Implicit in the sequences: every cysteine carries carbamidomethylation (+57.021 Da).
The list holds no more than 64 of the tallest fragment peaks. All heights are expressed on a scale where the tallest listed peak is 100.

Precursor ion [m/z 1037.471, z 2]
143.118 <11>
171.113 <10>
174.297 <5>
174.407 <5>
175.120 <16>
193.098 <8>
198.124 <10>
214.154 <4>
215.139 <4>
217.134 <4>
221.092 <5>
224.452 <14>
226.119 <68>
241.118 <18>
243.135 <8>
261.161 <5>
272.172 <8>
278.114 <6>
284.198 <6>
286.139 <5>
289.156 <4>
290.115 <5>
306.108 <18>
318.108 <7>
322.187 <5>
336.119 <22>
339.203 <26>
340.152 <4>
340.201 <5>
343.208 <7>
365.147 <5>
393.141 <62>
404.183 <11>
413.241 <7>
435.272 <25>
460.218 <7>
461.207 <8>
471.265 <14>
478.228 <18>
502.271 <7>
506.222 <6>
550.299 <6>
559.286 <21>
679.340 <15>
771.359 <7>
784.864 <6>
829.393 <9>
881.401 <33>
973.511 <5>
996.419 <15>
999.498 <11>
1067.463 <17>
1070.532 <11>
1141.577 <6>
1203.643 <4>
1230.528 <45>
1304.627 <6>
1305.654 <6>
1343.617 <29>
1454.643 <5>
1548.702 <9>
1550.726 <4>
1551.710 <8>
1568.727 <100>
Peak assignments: 175.12: y1, 322.19: y2, 435.27: y3, 550.30: y4, 679.34: y5, 881.40: y7, 996.42: y8, 1067.46: y9, 1230.53: y10, 1343.62: y11, 1568.73: y13, 784.86: y13++, 336.12: b3, 393.14: b4, 506.22: b5, 1454.64: y12-NH3, 1550.73: y13-H2O, 1551.71: y13-NH3, 318.11: b3-H2O, 365.15: a4, 478.23: a5, 143.12: int GI-CO, 171.11: int GI, 193.10: int GY-CO, 198.12: int PQ-CO, 221.09: int GY, 226.12: int PQ, 261.16: int LF, 278.11: int GYG, 339.20: int IPQ
First choice: DGYGIPQIYADSDEDLFR
Reliability: very likely
Formula: C92H132N22O33; Calculated monoisotopic mass: 2072.9327 Da; Bonds covered: 13 of 17; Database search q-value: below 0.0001; Organism: Streptomyces peucetius

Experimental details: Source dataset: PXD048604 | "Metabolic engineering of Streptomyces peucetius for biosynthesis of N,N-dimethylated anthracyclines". The sample was taken from Streptomyces peucetius subsp. caesius. The peptides result from digestion with trypsin. MS/MS on Q Exactive HF, fragmentation by HCD.